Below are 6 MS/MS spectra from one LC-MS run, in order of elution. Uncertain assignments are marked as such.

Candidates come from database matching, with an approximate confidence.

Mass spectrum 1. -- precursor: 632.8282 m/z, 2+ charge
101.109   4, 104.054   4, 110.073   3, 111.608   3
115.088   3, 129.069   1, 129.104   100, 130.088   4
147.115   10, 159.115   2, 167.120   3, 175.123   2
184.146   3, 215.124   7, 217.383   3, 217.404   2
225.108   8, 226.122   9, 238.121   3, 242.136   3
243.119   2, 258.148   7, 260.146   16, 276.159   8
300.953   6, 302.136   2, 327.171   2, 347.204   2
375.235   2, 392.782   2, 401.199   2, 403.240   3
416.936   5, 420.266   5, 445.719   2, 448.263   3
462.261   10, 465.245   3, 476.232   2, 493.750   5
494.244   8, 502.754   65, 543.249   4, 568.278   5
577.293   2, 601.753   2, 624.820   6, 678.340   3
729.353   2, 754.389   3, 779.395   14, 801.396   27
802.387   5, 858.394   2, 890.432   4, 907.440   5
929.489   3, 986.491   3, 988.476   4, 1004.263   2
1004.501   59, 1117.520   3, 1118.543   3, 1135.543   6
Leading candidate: KMPQTTDSVEK as its M+1 isotope, probability 99%
Modified residues: none
Labelled peaks:
a(1) 101.109
M immonium 104.054
y(1)-H2O 129.104
y(1)-NH3 130.088
y(1) 147.115
PQ internal 226.122
b(2)-H2O 242.136
b(2)-NH3 243.119
y(2)-H2O 258.148
b(2) 260.146
y(2) 276.159
DSV internal 302.136
PQT internal 327.171
y(8)-NH3^2 445.719
y(4) 462.261
y(9)-H2O^2 493.750
y(9)-NH3^2 494.244
y(9)^2 502.754
PQTTD internal 543.249
y(10)^2 568.278
y(5) 577.293
y(6) 678.340
y(7) 779.395
b(7) 802.387
y(8) 907.440
y(9)-H2O 986.491
y(9) 1004.501
y(10) 1135.543

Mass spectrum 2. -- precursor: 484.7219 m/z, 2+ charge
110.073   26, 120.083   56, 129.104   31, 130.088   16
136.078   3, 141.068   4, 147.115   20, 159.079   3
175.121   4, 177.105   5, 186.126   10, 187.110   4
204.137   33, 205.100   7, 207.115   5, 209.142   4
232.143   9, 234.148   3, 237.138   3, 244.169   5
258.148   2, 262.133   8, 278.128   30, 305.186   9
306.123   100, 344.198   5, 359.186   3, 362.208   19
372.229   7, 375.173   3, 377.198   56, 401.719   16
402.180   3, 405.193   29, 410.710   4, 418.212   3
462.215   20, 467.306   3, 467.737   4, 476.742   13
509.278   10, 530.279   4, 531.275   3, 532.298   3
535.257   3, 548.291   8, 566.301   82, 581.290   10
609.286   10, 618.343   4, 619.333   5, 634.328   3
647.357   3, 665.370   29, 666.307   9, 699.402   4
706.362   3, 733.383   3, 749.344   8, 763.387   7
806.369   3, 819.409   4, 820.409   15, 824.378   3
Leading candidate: ADM[Oxidation]VDWSK as its M+1 isotope, probability 45%
Labelled peaks:
y(1)-NH3 130.088
y(1) 147.115
a(2) 159.079
y(2) 234.148
y(4) 535.257
y(5) 634.328

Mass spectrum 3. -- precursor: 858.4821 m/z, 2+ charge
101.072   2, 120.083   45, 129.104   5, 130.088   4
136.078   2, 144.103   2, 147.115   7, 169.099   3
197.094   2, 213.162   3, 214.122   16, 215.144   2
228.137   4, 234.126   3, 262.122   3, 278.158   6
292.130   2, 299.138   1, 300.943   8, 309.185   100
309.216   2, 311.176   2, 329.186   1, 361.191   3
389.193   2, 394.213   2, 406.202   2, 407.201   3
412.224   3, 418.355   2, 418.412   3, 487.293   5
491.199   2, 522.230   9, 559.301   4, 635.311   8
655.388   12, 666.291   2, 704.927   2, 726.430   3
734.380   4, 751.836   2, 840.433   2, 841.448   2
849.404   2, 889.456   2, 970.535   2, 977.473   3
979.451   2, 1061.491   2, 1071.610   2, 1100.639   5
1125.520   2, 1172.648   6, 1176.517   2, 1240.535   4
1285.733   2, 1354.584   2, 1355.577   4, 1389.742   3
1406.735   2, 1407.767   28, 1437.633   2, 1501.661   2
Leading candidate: INTTITTAQLVHFQK as its M+1 isotope, probability 85%
Modified residues: none
Labelled peaks:
Q immonium 101.072
F immonium 120.083
y(1)-H2O 129.104
y(1)-NH3 130.088
y(1) 147.115
b(2) 228.137
b(3)-H2O 311.176
b(3) 329.186
b(4)-H2O 412.224
y(4) 559.301
y(8) 970.535
y(9) 1071.610
y(10) 1172.648
y(11) 1285.733

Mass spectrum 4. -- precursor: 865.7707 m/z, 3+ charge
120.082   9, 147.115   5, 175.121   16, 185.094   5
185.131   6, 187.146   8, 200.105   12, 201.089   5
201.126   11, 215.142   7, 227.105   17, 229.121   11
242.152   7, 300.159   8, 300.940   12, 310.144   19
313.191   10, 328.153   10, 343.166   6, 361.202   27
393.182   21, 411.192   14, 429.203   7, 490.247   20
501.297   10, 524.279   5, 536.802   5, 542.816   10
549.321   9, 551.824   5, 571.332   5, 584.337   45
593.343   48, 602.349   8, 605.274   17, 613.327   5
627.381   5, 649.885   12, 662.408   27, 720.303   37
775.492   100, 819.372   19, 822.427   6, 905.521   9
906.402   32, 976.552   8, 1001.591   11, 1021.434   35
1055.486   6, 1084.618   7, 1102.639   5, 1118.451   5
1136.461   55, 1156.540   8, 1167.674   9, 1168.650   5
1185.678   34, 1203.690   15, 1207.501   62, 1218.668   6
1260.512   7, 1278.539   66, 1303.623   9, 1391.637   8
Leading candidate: AQIVHLLPETTIAADDSVDDEWR as its M+1 isotope, probability 99%
Modified residues: none
Labelled peaks:
y(1) 175.121
IA internal 185.131
TI-CO internal 187.146
b(2) 200.105
TI internal 215.142
PE internal 227.105
QI internal 242.152
PET-H2O internal 310.144
b(3) 313.191
PET internal 328.153
y(2) 361.202
PETT internal 429.203
y(3) 490.247
b(9)^2 501.297
b(10)-H2O^2 542.816
b(5) 549.321
b(10)^2 551.824
b(11)-H2O^2 593.343
b(11)^2 602.349
y(4) 605.274
PETTIA internal 613.327
b(12)-H2O^2 649.885
b(6) 662.408
y(5) 720.303
b(7) 775.492
y(6) 819.372
y(7) 906.402
b(9) 1001.591
y(8) 1021.434
b(10) 1102.639
y(9)-H2O 1118.451
y(9) 1136.461
b(11)-H2O 1185.678
b(11) 1203.690
y(10) 1207.501
y(11) 1278.539

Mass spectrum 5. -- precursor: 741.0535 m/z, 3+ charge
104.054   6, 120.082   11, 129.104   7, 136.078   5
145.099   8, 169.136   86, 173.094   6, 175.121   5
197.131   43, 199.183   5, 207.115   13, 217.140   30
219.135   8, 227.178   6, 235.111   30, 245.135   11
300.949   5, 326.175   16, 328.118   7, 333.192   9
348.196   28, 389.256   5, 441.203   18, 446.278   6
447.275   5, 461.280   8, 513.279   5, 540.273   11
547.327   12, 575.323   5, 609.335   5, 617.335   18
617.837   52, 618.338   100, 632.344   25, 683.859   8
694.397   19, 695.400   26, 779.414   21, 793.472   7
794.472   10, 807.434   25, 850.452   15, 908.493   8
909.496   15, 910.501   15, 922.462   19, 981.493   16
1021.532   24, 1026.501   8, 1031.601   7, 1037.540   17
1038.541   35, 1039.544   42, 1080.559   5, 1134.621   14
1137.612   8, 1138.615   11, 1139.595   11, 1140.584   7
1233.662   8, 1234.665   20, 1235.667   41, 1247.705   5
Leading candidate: SKGNVVNPDDIVMAFGADTLR as its M+2 isotope, probability 90%
Modified residues: none
Labelled peaks:
M immonium 104.054
F immonium 120.082
y(1) 175.121
y(3) 389.256
y(5) 575.323
y(6) 632.344
y(7) 779.414
y(8) 850.452
y(9) 981.493
b(10) 1026.501
y(10) 1080.559

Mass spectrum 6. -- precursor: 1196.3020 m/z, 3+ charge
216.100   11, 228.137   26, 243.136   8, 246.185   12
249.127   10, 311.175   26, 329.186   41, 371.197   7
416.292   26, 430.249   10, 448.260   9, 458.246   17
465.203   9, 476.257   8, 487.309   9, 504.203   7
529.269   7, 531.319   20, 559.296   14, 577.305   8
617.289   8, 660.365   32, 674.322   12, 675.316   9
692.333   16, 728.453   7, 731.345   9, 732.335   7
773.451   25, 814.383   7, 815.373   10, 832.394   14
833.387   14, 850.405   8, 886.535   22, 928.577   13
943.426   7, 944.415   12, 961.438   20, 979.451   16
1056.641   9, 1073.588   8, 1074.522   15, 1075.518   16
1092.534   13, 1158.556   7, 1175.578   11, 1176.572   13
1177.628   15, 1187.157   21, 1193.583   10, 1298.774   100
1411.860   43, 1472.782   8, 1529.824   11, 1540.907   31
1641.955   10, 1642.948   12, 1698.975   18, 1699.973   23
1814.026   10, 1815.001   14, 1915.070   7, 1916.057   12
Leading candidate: IEQSALDYTIVRPNELIDDN[Deamidated]VMQSLQIQIAR, probability 30%; alternatively IEQSALDYTIVRPN[Deamidated]ELIDDNVMQSLQIQIAR, probability 25%
Labelled peaks, assuming the first:
b(2) 243.136
b(3) 371.197
y(4) 487.309
b(5) 529.269
y(6) 728.453
y(8) 928.577
y(9) 1056.641
y(20)^2 1177.628
y(26)^2 1529.824

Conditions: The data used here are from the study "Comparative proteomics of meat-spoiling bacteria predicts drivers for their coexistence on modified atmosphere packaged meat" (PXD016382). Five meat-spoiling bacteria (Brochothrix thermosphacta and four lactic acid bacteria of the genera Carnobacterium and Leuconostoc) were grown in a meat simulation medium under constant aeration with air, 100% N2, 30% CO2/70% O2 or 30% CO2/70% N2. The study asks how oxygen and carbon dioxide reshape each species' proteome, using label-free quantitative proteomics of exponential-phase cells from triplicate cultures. Sample details: material: bacterial cells; medium: meat simulation medium; time: exponential growth phase. The sample was digested using trypsin. Recorded with HCD fragmentation (instrument: Q Exactive HF-X).